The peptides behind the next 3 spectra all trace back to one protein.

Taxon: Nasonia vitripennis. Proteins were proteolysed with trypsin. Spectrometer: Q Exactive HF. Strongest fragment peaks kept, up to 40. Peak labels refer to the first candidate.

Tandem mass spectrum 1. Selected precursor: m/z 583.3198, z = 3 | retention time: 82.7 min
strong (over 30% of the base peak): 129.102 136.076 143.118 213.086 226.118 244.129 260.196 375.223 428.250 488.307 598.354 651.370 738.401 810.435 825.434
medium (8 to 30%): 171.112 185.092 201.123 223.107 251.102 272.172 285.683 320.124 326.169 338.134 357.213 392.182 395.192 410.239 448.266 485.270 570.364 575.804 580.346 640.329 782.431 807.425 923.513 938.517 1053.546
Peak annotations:
* 260.196 = y2
* 375.223 = y3
* 488.307 = y4
* 651.370 = y5
* 738.401 = y6
* 825.434 = y7
* 938.517 = y8
* 1053.546 = y9
* 575.804 = y10++
* 171.112 = b2
* 428.250 = b4
* 485.270 = b5
* 598.354 = b6
* 810.435 = b8
* 923.513 = b9
* 357.213 = y3-H2O
* 807.425 = y7-H2O
* 410.239 = b4-H2O
* 580.346 = b6-H2O
* 143.118 = a2
* 570.364 = a6
* 185.092 = PD-CO internal
* 201.123 = LS internal
* 213.086 = PD internal
* 223.107 = SY-CO internal
* 244.129 = DK internal
* 251.102 = SY internal
* 320.124 = SSY-H2O internal
* 326.169 = LPD internal
* 338.134 = SSY internal
* 392.182 = YLD internal
* 136.076 = Imm-Y
ID: GLKEGLPDLSSYLDKL
Chance of being right: 99%

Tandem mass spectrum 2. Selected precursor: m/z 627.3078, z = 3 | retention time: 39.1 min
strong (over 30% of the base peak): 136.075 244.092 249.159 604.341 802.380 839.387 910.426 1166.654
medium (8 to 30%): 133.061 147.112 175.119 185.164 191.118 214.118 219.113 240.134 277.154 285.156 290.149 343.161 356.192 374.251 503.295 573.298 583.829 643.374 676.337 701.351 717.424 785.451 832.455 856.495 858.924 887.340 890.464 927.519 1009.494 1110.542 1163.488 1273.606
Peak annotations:
* 147.112 = y1
* 374.251 = y3
* 503.295 = y4
* 604.341 = y5
* 717.424 = y6
* 832.455 = y7
* 1110.542 = y9
* 1273.606 = y10
* 701.351 = y11++
* 802.380 = y13++
* 858.924 = y14++
* 277.154 = b2
* 1163.488 = b9
* 249.159 = a2
* 136.075 = Imm-Y
ID: YLSDKYDYDITEARK
Chance of being right: 99%
Likely interfering peptide: FAAAAAAAAPAAAAAAPAAEKK (3+), giving b2 219.113, b3 290.149, y6 643.374, y8 785.451, y10 927.519, y13 1166.654

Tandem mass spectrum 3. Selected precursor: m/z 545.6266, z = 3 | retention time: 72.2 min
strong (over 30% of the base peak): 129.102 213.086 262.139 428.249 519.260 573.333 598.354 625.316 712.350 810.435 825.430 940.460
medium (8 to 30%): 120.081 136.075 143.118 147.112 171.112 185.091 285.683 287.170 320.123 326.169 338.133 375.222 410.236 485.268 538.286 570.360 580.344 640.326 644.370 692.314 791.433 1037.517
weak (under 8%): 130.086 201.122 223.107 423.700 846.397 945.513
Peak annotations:
* 147.112 = y1
* 262.139 = y2
* 375.222 = y3
* 538.286 = y4
* 625.316 = y5
* 712.350 = y6
* 825.430 = y7
* 940.460 = y8
* 1037.517 = y9
* 519.260 = y9++
* 171.112 = b2
* 428.249 = b4
* 485.268 = b5
* 598.354 = b6
* 810.435 = b8
* 129.102 = y1-H2O
* 130.086 = y1-NH3
* 410.236 = b4-H2O
* 580.344 = b6-H2O
* 143.118 = a2
* 570.360 = a6
* 185.091 = PD-CO internal
* 201.122 = LS internal
* 213.086 = PD internal
* 320.123 = SSY-H2O internal
* 326.169 = LPD internal
* 338.133 = SSY internal
* 136.075 = Imm-Y
ID: GLKEGLPDLSSYLDK
Chance of being right: 99%

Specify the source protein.
Tr-type G domain-containing protein (A0A7M7G7I0).

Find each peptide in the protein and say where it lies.
YLSDKYDYDITEARK (620-634), GLKEGLPDLSSYLDK (829-843), GLKEGLPDLSSYLDKL (829-844).

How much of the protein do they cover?
Coverage: 31 of 844 residues, 4%.